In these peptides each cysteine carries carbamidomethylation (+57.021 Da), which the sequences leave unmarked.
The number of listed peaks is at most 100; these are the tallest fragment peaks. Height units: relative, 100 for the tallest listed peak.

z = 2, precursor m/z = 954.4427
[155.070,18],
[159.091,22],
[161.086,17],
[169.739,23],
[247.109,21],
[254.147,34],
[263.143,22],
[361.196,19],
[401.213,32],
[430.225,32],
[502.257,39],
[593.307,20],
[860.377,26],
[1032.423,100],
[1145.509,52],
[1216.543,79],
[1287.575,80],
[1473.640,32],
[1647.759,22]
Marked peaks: 159.09 is immonium W; 254.15 is b3-H2O; 401.21 is y3; 502.26 is y4; 860.38 is y7; 1032.42 is y9; 1145.51 is y10; 1216.54 is y11; 1287.58 is y12; 1473.64 is y13
Sequence: LSAYWAAIGDENDTPER
Estimated confidence: 99%
Chemical formula: C83H122N22O30 | Bond coverage: 8 of 16 | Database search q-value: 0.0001 | Protein match: L-tyrosine decarboxylase C-terminal domain-containing protein (ASPBRDRAFT_71362, A0A1L9V2J7) | Measured neutral mass: 1906.871 Da

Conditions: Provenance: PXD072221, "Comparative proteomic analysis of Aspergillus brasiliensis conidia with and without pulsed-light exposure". Origin (species): Aspergillus brasiliensis CBS 101740. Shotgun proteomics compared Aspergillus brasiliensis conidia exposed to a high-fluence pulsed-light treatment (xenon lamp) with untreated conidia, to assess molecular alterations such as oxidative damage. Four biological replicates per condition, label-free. Protease used: trypsin. The peptides were measured on Q Exactive HF.